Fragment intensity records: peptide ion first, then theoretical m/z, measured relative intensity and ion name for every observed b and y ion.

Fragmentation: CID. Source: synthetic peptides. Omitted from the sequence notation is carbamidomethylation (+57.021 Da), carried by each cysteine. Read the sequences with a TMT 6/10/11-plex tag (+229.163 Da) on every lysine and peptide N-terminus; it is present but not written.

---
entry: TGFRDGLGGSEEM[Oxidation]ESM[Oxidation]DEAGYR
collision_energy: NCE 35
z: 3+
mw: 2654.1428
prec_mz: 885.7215
mz_values: [403.722,466.241,595.283,653.833,718.354,856.393,863.457,1030.941,1095.462]
intensity_values: [500,500,1000,500,500,250,500,1000,500]
ion: ["b(5)^2","y(4)","y(5)","b(11)^2","b(12)^2","b(14)^2","b(6)","b(17)^2","b(18)^2"]

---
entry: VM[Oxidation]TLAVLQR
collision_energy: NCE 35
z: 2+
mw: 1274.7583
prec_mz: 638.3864
mz_values: [303.178,329.239,416.262,476.274,515.330,577.322,586.367,690.406,699.451,761.443,800.499,860.511,947.534,973.595,1101.654]
intensity_values: [120,840,240,160,240,200,400,240,400,560,320,1000,560,480,480]
ion: ["y(2)","b(1)","y(3)","b(2)","y(4)","b(3)","y(5)","b(4)","y(6)","b(5)","y(7)","b(6)","y(8)","b(7)","b(8)"]

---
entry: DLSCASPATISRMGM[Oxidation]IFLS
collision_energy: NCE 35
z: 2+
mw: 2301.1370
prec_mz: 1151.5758
mz_values: [345.197,458.281,545.313,705.344,776.381,810.408,838.919,863.413,912.436,922.939,960.466,968.978,970.485,979.481,1031.503,1042.512,1057.517,1099.054,1132.551,1245.635,1271.649,1439.739,1526.771,1597.808,1844.870,1957.954]
intensity_values: [100,100,100,200,200,50,100,450,200,100,50,200,50,50,150,1000,100,1000,150,100,50,250,150,50,50,100]
ion: ["b(1)","b(2)","b(3)","b(4)","b(5)","b(13)^2","b(14)^2","b(6)","b(15)^2","y(17)^2","b(7)","b(16)^2","y(8)","y(18)^2","b(8)","b(17)^2","y(9)","b(18)^2","b(9)","b(10)","y(11)","y(13)","y(14)","y(15)","y(17)","y(18)"]

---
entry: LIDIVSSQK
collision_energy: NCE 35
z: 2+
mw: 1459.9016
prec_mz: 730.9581
mz_values: [343.254,376.276,456.338,504.334,571.365,591.366,678.398,684.449,777.467,783.518,870.550,890.551,957.582,1005.578,1085.640,1118.662]
intensity_values: [200,130,160,60,1000,150,390,300,320,240,100,780,30,350,50,330]
ion: ["b(1)","y(1)","b(2)","y(2)","b(3)","y(3)","y(4)","b(4)","y(5)","b(5)","b(6)","y(6)","b(7)","y(7)","b(8)","y(8)"]

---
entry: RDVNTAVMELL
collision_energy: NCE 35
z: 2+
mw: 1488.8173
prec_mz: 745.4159
mz_values: [245.186,374.229,386.271,408.232,443.751,493.285,501.298,558.805,600.367,604.337,623.327,679.869,714.410,886.494,985.563,1116.603,1245.646]
intensity_values: [10,20,10,10,50,150,70,160,30,20,1000,840,110,50,120,80,70]
ion: ["y(2)","y(3)","b(1)","b(5)^2","b(6)^2","b(7)^2","b(2)","b(8)^2","b(3)","y(5)","b(9)^2","b(10)^2","b(4)","b(6)","b(7)","b(8)","b(9)"]

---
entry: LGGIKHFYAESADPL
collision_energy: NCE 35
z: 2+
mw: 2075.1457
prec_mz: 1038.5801
mz_values: [606.387,687.919,723.437,787.958,831.474,867.457,924.506,927.639,973.033,1211.766]
intensity_values: [20,60,30,70,10,40,1000,20,30,10]
ion: ["b(7)^2","b(8)^2","b(9)^2","b(10)^2","b(11)^2","y(14)^2","b(13)^2","b(5)","b(14)^2","b(7)"]

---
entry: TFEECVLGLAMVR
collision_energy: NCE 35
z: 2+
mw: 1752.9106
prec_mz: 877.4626
mz_values: [274.187,331.218,405.228,429.765,476.265,478.286,509.780,574.302,589.349,607.329,638.823,646.370,712.357,736.371,759.455,858.523,896.402,995.471,1018.554,1108.555,1147.596,1165.576,1276.639,1278.660,1349.697,1423.707,1480.738,1579.806]
intensity_values: [30,250,90,30,260,260,10,40,210,800,20,690,50,670,670,410,470,810,880,660,1000,620,560,480,380,800,310,370]
ion: ["y(2)","b(1)","y(3)","y(8)^2","y(4)","b(2)","y(9)^2","y(10)^2","y(5)","b(3)","y(11)^2","y(6)","y(12)^2","b(4)","y(7)","y(8)","b(5)","b(6)","y(9)","b(7)","y(10)","b(8)","y(11)","b(9)","b(10)","y(12)","b(11)","b(12)"]

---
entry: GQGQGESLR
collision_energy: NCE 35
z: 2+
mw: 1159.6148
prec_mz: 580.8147
mz_values: [175.119,252.642,287.192,288.203,345.182,375.235,415.250,437.723,472.272,504.278,561.299,600.330,657.352,689.358,746.379,786.394,873.426,874.438,986.510]
intensity_values: [259,19,148,148,37,1000,352,111,241,111,537,19,204,74,204,871,241,759,204]
ion: ["y(1)","y(4)^2","b(1)","y(2)","y(6)^2","y(3)","b(2)","y(8)^2","b(3)","y(4)","y(5)","b(4)","b(5)","y(6)","y(7)","b(6)","b(7)","y(8)","b(8)"]

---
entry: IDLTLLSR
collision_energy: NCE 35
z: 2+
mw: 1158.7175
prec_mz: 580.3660
mz_values: [175.119,244.663,262.151,343.254,375.235,458.281,488.319,589.367,672.413,702.451,785.497,817.478,898.581,985.613]
intensity_values: [70,90,30,150,30,990,50,80,230,1000,540,440,380,220]
ion: ["y(1)","y(4)^2","y(2)","b(1)","y(3)","b(2)","y(4)","y(5)","b(4)","y(6)","b(5)","y(7)","b(6)","b(7)"]